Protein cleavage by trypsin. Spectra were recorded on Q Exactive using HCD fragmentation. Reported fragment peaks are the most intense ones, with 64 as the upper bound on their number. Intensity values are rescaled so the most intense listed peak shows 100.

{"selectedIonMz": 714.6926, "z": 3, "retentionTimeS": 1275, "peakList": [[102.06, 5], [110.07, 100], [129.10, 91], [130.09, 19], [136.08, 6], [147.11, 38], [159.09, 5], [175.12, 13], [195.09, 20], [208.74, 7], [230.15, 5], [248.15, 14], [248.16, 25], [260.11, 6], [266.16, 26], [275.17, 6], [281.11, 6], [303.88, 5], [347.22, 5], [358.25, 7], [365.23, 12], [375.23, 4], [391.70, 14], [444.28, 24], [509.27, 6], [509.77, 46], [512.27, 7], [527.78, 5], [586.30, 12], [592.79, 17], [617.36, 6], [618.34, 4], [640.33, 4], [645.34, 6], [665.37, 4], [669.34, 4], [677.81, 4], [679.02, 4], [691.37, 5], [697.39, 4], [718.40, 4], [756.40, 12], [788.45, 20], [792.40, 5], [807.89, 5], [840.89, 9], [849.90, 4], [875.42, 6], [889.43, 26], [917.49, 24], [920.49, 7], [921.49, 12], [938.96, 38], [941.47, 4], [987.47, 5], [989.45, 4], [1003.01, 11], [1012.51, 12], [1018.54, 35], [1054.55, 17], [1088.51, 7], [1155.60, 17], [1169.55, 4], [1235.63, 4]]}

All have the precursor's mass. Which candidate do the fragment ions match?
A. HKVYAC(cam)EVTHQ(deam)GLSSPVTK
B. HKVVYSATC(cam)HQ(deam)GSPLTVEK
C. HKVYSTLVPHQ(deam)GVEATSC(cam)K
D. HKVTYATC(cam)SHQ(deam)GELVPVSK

Chosen: A (HKVYAC(cam)EVTHQ(deam)GLSSPVTK).

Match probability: 99%
Fragment assignments: 147.11 y1, 248.16 y2, 444.28 y4, 618.34 y6, 788.45 y8, 917.49 y9, 1054.55 y10, 527.78 y10²⁺, 1155.60 y11, 807.89 y15²⁺, 889.43 y16²⁺, 938.96 y17²⁺, 1003.01 y18²⁺, 266.16 b2, 365.23 b3, 987.47 b8, 1088.51 b9, 677.81 b11²⁺, 849.90 b15²⁺, 129.10 y1-H2O, 130.09 y1-NH3, 230.15 y2-H2O, 248.15 b2-H2O, 347.22 b3-H2O, 840.89 b15-H2O²⁺, 102.06 immonium E, 110.07 immonium H, 136.08 immonium Y